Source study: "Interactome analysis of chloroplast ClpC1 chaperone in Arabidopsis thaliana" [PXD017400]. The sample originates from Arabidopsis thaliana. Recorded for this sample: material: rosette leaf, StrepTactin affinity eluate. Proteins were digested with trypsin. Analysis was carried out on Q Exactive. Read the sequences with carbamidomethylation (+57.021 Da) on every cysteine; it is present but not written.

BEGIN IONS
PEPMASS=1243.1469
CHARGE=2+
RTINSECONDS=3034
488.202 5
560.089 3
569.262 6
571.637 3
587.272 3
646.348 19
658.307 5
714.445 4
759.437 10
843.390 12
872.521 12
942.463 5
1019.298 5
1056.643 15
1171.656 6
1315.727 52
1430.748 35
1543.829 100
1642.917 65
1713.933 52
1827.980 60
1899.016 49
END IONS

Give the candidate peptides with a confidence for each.
1. AEATDVANAVLDGSDAILLGAETLR | 0.99

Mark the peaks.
{"y6": 646.348, "y7": 759.437, "y8": 872.521, "y10": 1056.643, "y11": 1171.656, "y13": 1315.727, "y14": 1430.748, "y15": 1543.829, "y16": 1642.917, "y17": 1713.933, "y18": 1827.980, "y19": 1899.016, "b5": 488.202, "b6": 587.272, "b7": 658.307, "b9": 843.390, "b10": 942.463, "b6-18": 569.262}